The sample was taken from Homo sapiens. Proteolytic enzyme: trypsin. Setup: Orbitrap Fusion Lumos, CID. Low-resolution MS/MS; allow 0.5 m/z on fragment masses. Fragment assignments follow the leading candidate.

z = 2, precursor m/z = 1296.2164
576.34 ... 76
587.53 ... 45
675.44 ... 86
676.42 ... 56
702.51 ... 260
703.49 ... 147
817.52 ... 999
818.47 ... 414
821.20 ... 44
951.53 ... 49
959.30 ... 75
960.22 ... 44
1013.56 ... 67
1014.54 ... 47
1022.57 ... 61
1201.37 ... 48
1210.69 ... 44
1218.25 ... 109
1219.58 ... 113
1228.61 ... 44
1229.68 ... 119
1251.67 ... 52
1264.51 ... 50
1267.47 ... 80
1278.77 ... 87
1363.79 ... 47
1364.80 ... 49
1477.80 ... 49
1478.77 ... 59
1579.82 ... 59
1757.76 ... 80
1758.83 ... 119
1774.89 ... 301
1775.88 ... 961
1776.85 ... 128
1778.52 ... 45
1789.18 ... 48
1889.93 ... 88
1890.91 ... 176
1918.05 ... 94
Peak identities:
576.34 → y3
675.44 → y4
951.53 → y6
1022.57 → y7
1363.79 → y10
1477.80 → y11
1774.89 → y14
1889.93 → y15
587.53 → b1
702.51 → b2
817.52 → b3
1013.56 → b5
1228.61 → b7
1210.69 → b7-H2O
703.49 → b2 iso1
818.47 → b3 iso1
1014.54 → b5 iso1
1364.80 → y10 iso1
ID: [TMT6plex]-K[TMT6plex]DDPVTNLNNAFEVAEK[TMT6plex]
Estimated probability: 99%
Not ruled out: none found
Mods: a TMT 6/10/11-plex tag on the N-terminus, a TMT 6/10/11-plex tag on K1 and a TMT 6/10/11-plex tag on K17
Theoretical neutral mass: 2590.4211 Da
Organism: Homo sapiens
Precursor neutral mass: 2590.418 Da
Stretches of unproven order: P4-V5, L8-N10, F12-E13, A15-K17